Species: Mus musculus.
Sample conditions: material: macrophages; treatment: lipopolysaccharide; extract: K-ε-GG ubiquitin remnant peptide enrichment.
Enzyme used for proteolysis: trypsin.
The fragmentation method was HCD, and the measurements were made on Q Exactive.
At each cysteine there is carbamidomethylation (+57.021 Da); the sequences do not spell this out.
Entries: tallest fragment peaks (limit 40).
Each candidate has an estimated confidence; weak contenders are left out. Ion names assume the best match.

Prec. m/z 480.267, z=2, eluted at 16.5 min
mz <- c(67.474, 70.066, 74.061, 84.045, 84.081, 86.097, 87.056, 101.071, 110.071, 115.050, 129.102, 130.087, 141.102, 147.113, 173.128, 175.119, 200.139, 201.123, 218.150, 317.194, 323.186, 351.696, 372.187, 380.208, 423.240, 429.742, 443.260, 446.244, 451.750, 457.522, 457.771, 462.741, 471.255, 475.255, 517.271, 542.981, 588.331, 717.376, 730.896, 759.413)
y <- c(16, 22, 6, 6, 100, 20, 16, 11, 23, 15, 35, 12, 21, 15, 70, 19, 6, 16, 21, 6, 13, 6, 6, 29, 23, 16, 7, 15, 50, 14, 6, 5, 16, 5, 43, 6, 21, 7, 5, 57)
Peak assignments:
173.128 → a2+
759.413 → y6+
517.271 → y5+
380.208 → y6++
175.119 → y1+
471.255 → parent-H2O++
201.123 → b2+
429.742 → y7++
443.260 → b3+
84.045 → immonium E-H2O
317.194 → y3+
74.061 → a1+
Proposed sequence: TVK(+114.04)AEAAR
Conf.: 99%
Modified residues: a diglycine remnant of ubiquitin on K3
Elemental formula: C39H70N14O14
Calculated mass: 958.5196 Da
Intensity explained: 36%
Bond coverage: 5 of 7
Protein: Serine/threonine-protein kinase Sgk1 (Sgk1, Q9WVC6)
Position in protein: 2-9
Protein's organism: Mus musculus
Neutral mass: 958.519 Da
Order not fixed by the main ion series: A4-E5